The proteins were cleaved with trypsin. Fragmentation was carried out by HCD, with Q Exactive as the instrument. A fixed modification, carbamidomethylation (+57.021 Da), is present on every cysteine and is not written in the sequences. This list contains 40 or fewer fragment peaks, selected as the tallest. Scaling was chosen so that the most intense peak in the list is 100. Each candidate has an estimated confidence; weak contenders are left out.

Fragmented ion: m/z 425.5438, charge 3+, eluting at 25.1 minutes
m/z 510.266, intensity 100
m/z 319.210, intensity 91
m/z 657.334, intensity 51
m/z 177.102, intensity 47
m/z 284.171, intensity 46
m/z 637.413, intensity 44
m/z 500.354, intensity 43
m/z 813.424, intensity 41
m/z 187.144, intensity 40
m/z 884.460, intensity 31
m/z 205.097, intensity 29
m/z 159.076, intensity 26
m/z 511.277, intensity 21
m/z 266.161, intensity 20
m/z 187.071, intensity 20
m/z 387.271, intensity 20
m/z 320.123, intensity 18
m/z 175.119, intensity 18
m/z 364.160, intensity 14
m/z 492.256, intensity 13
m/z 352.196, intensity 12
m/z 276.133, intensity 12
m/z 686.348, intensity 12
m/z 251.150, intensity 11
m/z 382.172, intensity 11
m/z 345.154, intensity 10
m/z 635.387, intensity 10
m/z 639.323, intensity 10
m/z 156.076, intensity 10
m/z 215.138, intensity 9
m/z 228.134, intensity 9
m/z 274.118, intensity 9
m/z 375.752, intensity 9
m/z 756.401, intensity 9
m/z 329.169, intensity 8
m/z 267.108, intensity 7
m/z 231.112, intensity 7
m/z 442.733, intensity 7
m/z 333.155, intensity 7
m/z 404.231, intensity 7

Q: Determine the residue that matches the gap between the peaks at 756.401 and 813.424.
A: The residue matching the gap of 57.023 is glycine (G), residue mass 57.021.

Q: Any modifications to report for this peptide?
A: Negative.

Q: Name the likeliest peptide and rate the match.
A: ADGFAGVFPEHK 0.99

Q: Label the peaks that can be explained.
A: 510.266 is y4 | 657.334 is y5 | 284.171 is y2 | 813.424 is y7 | 884.460 is y8 | 159.076 is a2 | 266.161 is y2-18 | 187.071 is b2 | 320.123 is internal DGF | 364.160 is internal PEH | 492.256 is y4-18 | 276.133 is internal GFA | 639.323 is y5-18 | 228.134 is internal AGV | 756.401 is y6 | 329.169 is y5^2+ | 442.733 is y8^2+ | 333.155 is internal GFAG

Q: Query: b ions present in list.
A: b2.

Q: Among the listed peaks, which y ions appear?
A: y2, y4, y5, y6, y7 and y8.

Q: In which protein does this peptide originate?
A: Plasma membrane ATPase (LOC104245947, A0A1U7Y760, Nicotiana sylvestris), residues 564 to 575; number of other genes with the same peptide: 19.

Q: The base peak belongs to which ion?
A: The m/z 510.266 peak is y4, meaning the last 4 residues (PEHK), charge 1+.